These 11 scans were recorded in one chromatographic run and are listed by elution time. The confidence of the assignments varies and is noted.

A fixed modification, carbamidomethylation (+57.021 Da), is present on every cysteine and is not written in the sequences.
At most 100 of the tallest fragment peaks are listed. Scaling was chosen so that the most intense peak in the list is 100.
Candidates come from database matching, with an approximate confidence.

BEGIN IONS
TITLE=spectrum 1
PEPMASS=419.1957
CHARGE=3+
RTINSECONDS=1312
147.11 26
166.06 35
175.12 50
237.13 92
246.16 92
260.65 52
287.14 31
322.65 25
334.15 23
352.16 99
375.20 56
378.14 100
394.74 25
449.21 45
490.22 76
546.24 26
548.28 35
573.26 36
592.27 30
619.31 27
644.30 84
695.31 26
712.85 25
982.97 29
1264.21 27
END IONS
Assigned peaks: 175.12 = y1 +R; 246.16 = y2 +A; 375.20 = y3 +E; 490.22 = y4 +D; 237.13 = b2 +VH; 352.16 = b3 +D; 449.21 = b4 +P; 548.28 = b5 +V; 619.31 = b6 +A; 573.26 = y5-CH4SO; 644.30 = y6-CH4SO; 334.15 = b3-H2O
Suggested sequence: VHDPVAM[+15.9949]DEAR
Assignment confidence: very strong, 99%
Mods: oxidation on M7; Share of listed intensity explained: 61%; Backbone bonds with an ion: 9 of 10; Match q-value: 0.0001; Organism: Cupriavidus metallidurans; Stretches of unproven order: V1-H2

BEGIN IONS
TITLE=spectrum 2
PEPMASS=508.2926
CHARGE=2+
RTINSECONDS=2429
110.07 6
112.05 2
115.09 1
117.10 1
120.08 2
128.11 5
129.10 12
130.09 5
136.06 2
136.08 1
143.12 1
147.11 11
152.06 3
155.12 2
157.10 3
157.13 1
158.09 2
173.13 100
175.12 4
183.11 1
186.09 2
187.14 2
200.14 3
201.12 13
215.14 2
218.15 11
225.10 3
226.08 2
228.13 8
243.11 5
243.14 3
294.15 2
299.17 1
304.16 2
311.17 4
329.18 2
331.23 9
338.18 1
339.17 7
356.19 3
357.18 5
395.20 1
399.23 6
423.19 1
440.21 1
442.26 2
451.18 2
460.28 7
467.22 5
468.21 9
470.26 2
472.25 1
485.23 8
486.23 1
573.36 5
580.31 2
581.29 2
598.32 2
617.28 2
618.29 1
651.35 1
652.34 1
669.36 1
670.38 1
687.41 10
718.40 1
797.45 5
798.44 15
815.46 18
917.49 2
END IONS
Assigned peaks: 147.11 = y1 +K; 218.15 = y2 +A; 331.23 = y3 +I; 460.28 = y4 +E; 573.36 = y5 +L; 687.41 = y6 +N; 815.46 = y7 +Q; 201.12 = b2 +TV; 329.18 = b3 +Q; 798.44 = b7; 129.10 = y1-H2O; 130.09 = y1-NH3; 200.14 = y2-H2O; 442.26 = y4-H2O; 670.38 = y6-NH3; 797.45 = y7-H2O; 399.23 = y7-H2O²⁺; 183.11 = b2-H2O; 311.17 = b3-H2O; 173.13 = a2; 215.14 = int LE-CO; 228.13 = int VQ; 243.11 = int QN; 243.14 = int LE; 339.17 = int NLE-H2O; 357.18 = int NLE; 470.26 = int NLEI; 485.23 = int QNLE
Suggested sequence: TVQNLEIAK
Assignment confidence: very strong, 99%
Mods: none; Share of listed intensity explained: 75%; Backbone bonds with an ion: 7 of 8; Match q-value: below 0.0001; Organism: Cupriavidus metallidurans; Stretches of unproven order: T1-V2

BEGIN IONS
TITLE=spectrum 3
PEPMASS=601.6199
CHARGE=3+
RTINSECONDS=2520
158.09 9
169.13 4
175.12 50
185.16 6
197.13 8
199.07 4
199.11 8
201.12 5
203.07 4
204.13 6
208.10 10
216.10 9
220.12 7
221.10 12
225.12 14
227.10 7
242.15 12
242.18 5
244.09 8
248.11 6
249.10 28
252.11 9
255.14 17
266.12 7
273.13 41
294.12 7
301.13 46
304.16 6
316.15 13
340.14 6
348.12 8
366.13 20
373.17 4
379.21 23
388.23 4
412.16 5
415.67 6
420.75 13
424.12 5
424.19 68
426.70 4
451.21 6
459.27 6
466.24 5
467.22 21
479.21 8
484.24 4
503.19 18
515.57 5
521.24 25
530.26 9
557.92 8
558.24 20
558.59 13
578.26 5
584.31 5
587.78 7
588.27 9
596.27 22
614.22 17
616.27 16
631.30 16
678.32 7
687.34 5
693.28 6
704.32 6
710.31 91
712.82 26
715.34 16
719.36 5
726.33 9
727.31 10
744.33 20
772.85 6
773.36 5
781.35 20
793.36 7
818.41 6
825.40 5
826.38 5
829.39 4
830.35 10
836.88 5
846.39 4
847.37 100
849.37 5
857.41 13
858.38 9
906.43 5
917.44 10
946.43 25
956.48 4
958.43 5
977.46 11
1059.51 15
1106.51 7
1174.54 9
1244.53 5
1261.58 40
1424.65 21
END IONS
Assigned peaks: 175.12 = y1 +R; 304.16 = y2 +E; 467.22 = y3 +Y; 596.27 = y4 +E; 710.31 = y5 +N; 847.37 = y6 +H; 424.19 = y6²⁺; 946.43 = y7 +V; 1059.51 = y8 +L; 530.26 = y8²⁺; 1174.54 = y9 +D; 587.78 = y9²⁺; 1261.58 = y10 +S; 631.30 = y10²⁺; 1424.65 = y11 +Y; 712.82 = y11²⁺; 781.35 = y12²⁺ +H; 521.24 = y12³⁺; 242.15 = b2 +IQ; 379.21 = b3 +H; 744.33 = b6 +YSD; 857.41 = b7 +L; 956.48 = b8 +V; 158.09 = y1-NH3; 578.26 = y4-H2O; 693.28 = y5-NH3; 415.67 = y6-NH3²⁺; 704.32 = y11-NH3²⁺; 772.85 = y12-NH3²⁺; 836.88 = y13-NH3²⁺; 225.12 = b2-NH3; 727.31 = b6-NH3; 203.07 = int SD; 216.10 = int NE-CO; 244.09 = int NE; 252.11 = int HN; 266.12 = int QH; 273.13 = int HY-CO; 301.13 = int HY; 316.15 = int SDL; 348.12 = int YSD-H2O; 366.13 = int YSD; 479.21 = int YSDL; 503.19 = int HYSD; 588.27 = y9²⁺ M+1
Suggested sequence: IQHYSDLVHNEYER
Assignment confidence: very strong, 99%
Mods: none; Share of listed intensity explained: 68%; Backbone bonds with an ion: 12 of 13; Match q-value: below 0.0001; Organism: Cupriavidus metallidurans; Stretches of unproven order: I1-Q2

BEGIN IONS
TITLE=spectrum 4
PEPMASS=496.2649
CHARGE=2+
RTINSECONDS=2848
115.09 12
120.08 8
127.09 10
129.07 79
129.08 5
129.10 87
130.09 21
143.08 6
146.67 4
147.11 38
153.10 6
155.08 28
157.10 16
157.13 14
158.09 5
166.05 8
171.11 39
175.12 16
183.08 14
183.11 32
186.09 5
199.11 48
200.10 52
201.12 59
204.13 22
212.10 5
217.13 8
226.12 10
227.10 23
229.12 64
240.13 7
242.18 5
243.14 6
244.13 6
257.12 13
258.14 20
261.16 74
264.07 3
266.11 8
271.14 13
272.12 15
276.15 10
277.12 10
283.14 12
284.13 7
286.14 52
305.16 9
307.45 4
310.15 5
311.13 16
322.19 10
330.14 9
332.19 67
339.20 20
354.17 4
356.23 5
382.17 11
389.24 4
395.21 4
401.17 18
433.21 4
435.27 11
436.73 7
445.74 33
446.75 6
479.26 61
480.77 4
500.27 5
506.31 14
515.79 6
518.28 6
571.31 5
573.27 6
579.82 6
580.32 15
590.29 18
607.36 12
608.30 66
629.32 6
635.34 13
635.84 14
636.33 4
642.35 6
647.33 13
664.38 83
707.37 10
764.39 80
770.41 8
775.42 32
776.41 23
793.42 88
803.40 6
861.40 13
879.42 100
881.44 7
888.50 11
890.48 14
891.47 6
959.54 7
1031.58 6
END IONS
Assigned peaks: 175.12 = y1 +R; 322.19 = y2 +F; 435.27 = y3 +I; 506.31 = y4 +A; 607.36 = y5 +T; 664.38 = y6 +G; 793.42 = y7 +E; 890.48 = y8 +P; 445.74 = y8²⁺; 199.11 = b2 +TP; 158.09 = y1-NH3; 305.16 = y2-NH3; 775.42 = y7-H2O; 436.73 = y8-H2O²⁺; 171.11 = a2; 266.11 = int PEG-H2O; 284.13 = int PEG; 120.08 = Imm-F
Suggested sequence: TPEGTAIFR
Assignment confidence: very strong, 99%
Mods: none; Share of listed intensity explained: 22%; Backbone bonds with an ion: 8 of 8; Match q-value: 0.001; Organism: Cupriavidus metallidurans; Stretches of unproven order: none
Probably mixed in: IDGVEFAGGK (2+), giving 147.11 = y1; 204.13 = y2; 229.12 = b2; 261.16 = y3; 286.14 = b3; 332.19 = y4; 479.26 = y5; 608.30 = y6; 707.37 = y7; 764.39 = y8; 879.42 = y9

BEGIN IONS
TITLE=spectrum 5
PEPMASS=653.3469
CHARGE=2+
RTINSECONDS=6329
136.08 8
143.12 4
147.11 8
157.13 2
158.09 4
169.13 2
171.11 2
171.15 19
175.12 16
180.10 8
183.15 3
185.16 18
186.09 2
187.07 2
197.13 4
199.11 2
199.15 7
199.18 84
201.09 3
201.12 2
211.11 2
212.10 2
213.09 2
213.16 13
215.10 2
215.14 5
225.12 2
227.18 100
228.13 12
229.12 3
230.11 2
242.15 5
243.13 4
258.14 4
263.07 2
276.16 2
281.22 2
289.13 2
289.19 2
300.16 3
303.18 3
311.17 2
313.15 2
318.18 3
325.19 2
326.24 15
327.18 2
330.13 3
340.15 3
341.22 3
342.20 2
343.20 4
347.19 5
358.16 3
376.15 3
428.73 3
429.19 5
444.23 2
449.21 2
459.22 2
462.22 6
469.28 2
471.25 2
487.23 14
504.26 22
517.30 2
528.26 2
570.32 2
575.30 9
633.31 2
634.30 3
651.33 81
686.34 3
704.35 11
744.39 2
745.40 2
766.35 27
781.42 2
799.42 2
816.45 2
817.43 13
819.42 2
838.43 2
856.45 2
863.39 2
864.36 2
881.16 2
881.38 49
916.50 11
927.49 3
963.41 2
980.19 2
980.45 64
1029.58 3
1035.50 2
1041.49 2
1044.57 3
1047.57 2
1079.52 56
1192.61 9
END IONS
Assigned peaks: 175.12 = y1 +R; 504.26 = y4 +PTM; 651.33 = y5 +F; 766.35 = y6 +D; 881.38 = y7 +D; 980.45 = y8 +V; 1079.52 = y9 +V; 1192.61 = y10 +L; 227.18 = b2 +IL; 326.24 = b3 +V; 158.09 = y1-NH3; 289.13 = y2-NH3; 487.23 = y4-NH3; 633.31 = y5-H2O; 634.30 = y5-NH3; 864.36 = y7-NH3; 963.41 = y8-NH3; 199.18 = a2; 171.11 = int PT-CO; 185.16 = int LV-CO; 199.11 = int PT; 213.16 = int LV; 215.10 = int VD; 330.13 = int VDD
Suggested sequence: ILVVDDFPTMR
Assignment confidence: very strong, 99%
Mods: none; Share of listed intensity explained: 68%; Backbone bonds with an ion: 8 of 10; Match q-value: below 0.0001; Organism: Cupriavidus metallidurans; Stretches of unproven order: P8-M10
Probably mixed in: VQLQTTQGAIVIELDAEK (3+), giving 147.11 = y1; 228.13 = b2; 276.16 = y2; 341.22 = b3; 347.19 = y3; 462.22 = y4; 469.28 = b4; 570.32 = b5; 704.35 = y6; 817.43 = y7; 856.45 = b8; 916.50 = y8; 927.49 = b9; 1029.58 = y9

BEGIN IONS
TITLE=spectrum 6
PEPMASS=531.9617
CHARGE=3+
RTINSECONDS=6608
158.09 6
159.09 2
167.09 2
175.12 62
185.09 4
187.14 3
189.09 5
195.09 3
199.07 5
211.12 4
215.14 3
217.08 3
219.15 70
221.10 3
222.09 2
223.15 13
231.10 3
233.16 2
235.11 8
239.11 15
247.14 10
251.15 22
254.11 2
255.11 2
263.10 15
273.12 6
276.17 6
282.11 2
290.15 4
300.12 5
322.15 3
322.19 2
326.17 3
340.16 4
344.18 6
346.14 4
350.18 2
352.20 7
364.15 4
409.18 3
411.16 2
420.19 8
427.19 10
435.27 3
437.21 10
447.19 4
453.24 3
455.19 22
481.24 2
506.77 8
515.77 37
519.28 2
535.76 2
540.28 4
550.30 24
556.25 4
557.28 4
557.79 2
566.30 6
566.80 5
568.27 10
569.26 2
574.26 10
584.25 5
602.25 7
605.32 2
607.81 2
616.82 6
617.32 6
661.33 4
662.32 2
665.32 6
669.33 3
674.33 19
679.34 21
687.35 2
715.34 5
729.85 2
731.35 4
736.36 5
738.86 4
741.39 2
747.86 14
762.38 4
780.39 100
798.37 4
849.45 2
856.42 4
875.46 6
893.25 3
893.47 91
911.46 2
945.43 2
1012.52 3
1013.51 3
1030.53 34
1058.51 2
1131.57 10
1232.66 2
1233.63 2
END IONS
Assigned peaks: 175.12 = y1 +R; 276.17 = y2 +T; 605.32 = y5 +TLD; 251.15 = b2 +LH; 322.19 = b3 +A; 435.27 = b4 +L; 158.09 = y1-NH3; 223.15 = a2; 159.09 = Imm-W
Suggested sequence: LHALPWSALTLDTR
Assignment confidence: weak, 45%
Other possibilities: another sequence or form, weak, 55%
Probably mixed in: VFDTTHLTELFDR (3+), giving 247.14 = b2; 290.15 = y2; 437.21 = y3; 550.30 = y4; 679.34 = y5; 780.39 = y6; 893.47 = y7; 1030.53 = y8; 1131.57 = y9

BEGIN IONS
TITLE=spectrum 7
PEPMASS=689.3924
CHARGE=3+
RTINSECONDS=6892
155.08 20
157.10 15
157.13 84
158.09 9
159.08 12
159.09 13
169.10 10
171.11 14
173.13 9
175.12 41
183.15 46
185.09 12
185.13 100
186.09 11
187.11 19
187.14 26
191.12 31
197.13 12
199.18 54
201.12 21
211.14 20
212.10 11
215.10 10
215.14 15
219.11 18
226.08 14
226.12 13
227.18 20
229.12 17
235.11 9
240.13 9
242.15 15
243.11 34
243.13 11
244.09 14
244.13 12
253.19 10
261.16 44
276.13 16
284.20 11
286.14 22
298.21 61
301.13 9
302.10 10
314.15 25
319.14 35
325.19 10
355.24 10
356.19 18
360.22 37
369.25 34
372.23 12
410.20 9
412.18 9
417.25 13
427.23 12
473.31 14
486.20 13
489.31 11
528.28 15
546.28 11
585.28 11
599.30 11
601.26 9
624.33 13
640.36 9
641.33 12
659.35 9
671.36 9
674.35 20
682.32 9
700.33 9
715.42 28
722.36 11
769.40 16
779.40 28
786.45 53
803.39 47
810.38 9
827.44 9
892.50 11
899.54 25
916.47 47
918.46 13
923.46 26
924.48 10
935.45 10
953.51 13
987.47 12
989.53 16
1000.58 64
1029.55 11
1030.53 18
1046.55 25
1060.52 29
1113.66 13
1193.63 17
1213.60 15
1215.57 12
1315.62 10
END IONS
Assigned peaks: 261.16 = y2 +NK; 360.22 = y3 +V; 473.31 = y4 +I; 715.42 = y6 +NQ; 786.45 = y7 +A; 899.54 = y8 +L; 1000.58 = y9 +T; 1113.66 = y10 +I; 185.13 = b2 +AL; 298.21 = b3 +L; 369.25 = b4 +A; 640.36 = b7 +VDG; 953.51 = b10 +ANQ; 244.13 = y2-NH3; 157.13 = a2; 243.11 = int GAN; 244.09 = int DGA; 284.20 = int LAV; 286.14 = int AVD; 314.15 = int ANQ; 356.19 = int NQI; 427.23 = int ANQI
Suggested sequence: ALLAVDGANQITLANQIVNK
Assignment confidence: very strong, 99%
Mods: none; Share of listed intensity explained: 36%; Backbone bonds with an ion: 12 of 19; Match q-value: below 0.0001; Organism: Cupriavidus metallidurans; Stretches of unproven order: A1-L2, V5-G7, A8-Q10, N15-Q16, N19-K20

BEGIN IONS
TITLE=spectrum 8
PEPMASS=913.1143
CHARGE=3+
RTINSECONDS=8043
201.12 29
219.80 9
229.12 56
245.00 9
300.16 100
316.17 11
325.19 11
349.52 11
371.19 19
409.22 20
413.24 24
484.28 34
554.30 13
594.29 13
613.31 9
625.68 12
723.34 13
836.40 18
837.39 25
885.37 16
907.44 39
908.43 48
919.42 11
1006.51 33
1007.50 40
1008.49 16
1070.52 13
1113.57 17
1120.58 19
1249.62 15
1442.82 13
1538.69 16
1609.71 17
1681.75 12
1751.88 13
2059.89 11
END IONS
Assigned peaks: 409.22 = y3 +SFR; 594.29 = y5 +AN; 836.40 = y7 +NQ; 907.44 = y8 +A; 1006.51 = y9 +V; 229.12 = b2 +DL; 300.16 = b3 +A; 413.24 = b4 +L; 484.28 = b5 +A; 201.12 = a2; 325.19 = int PGVA
Suggested sequence: DLALAYSPGVAAACEEIVANQANSFR
Assignment confidence: strong, 90%
Mods: only the fixed ones; Share of listed intensity explained: 48%; Backbone bonds with an ion: 9 of 25; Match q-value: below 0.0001; Organism: Cupriavidus metallidurans; Stretches of unproven order: D1-L2, Y6-I17, N20-Q21, A22-N23, S24-R26

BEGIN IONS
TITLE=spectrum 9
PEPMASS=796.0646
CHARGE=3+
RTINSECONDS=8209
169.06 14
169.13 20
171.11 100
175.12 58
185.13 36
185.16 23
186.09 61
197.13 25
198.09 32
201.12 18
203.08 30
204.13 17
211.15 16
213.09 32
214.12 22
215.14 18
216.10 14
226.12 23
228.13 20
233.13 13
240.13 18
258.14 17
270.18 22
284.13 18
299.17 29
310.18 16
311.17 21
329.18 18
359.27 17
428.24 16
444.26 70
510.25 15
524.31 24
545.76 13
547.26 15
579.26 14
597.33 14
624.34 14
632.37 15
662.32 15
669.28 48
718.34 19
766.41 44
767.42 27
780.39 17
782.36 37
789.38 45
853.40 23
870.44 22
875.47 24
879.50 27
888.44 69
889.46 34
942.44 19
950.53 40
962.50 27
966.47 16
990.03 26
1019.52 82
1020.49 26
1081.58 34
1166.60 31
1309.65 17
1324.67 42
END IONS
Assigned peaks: 310.18 = y2 +YK; 524.31 = y4 +TL; 766.41 = y6 +NQ; 879.50 = y7 +I; 950.53 = y8 +A; 1081.58 = y9 +M; 240.13 = b3 +APA; 789.38 = b8; 888.44 = b9 +V; 870.44 = b9-H2O
Suggested sequence: APADGYTLVMAGSAMAINQTLYK
Assignment confidence: strong, 90%
Mods: none; Share of listed intensity explained: 19%; Backbone bonds with an ion: 9 of 22; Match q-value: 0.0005; Organism: Cupriavidus metallidurans; Stretches of unproven order: A1-A3, D4-L8, M10-A14, N18-Q19, T20-L21, Y22-K23

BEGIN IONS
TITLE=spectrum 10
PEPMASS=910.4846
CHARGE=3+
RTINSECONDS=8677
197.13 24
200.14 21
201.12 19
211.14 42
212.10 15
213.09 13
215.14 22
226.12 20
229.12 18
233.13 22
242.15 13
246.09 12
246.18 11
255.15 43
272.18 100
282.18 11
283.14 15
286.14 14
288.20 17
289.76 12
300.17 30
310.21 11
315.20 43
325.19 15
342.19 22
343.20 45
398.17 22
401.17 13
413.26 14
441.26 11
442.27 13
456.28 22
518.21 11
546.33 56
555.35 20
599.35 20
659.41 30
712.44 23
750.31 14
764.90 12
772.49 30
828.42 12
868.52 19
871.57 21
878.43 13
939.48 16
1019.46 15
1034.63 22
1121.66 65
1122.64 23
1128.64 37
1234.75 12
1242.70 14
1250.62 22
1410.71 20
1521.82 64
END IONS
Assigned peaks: 315.20 = y3 +PAK; 599.35 = y6 +AVN; 712.44 = y7 +I; 868.52 = y9 +GV; 1128.64 = y11 +PY; 1242.70 = y12 +N; 343.20 = b4; 456.28 = b5 +I; 555.35 = b6 +V; 201.12 = y2-NH3; 325.19 = b4-H2O; 242.15 = int GLA
Suggested sequence: TGLAIVLQGDPQM[+15.9949]FNPYGVIAVNPAK
Assignment confidence: strong, 90%
Mods: oxidation on M13; Share of listed intensity explained: 22%; Backbone bonds with an ion: 9 of 25; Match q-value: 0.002; Organism: Cupriavidus metallidurans; Stretches of unproven order: T1-A4, L7-F14, P16-Y17, G18-V19, A21-N23, P24-K26
Probably mixed in: WLDDGLSYVIIGTAAVK (2+), giving 246.18 = y2; 300.17 = b2; 659.41 = y7; 772.49 = y8; 1121.66 = y11; 1521.82 = y15

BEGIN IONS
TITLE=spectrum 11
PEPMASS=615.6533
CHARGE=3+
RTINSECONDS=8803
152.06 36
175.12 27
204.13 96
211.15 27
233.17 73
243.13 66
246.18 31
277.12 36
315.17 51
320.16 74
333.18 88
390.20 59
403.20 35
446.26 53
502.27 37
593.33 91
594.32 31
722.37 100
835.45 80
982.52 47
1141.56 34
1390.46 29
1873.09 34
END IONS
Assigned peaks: 204.13 = y2 +GK; 333.18 = y3 +E; 446.26 = y4 +L; 593.33 = y5 +F; 722.37 = y6 +E; 835.45 = y7 +L; 982.52 = y8 +F; 320.16 = b3 +VGY; 315.17 = y3-H2O; 502.27 = b5-H2O; 243.13 = int LE; 277.12 = int EF; 390.20 = int FLE
Suggested sequence: VGYISTGGGAFLEFLEGK
Assignment confidence: strong, 90%
Mods: none; Share of listed intensity explained: 71%; Backbone bonds with an ion: 8 of 17; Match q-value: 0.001; Organism: Cupriavidus metallidurans; Stretches of unproven order: V1-Y3, I4-A10, G17-K18

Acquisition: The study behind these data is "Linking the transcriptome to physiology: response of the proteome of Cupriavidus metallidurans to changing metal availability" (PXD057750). This one is from Cupriavidus metallidurans CH34. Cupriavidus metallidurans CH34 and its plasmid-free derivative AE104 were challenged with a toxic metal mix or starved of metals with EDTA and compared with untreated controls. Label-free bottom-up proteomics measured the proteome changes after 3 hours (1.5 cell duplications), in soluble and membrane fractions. Experimental condition: medium: Tris-buffered mineral salt medium with sodium gluconate. Digestion of the proteins employed trypsin. Instrument = Orbitrap Exploris 480; fragmentation = HCD.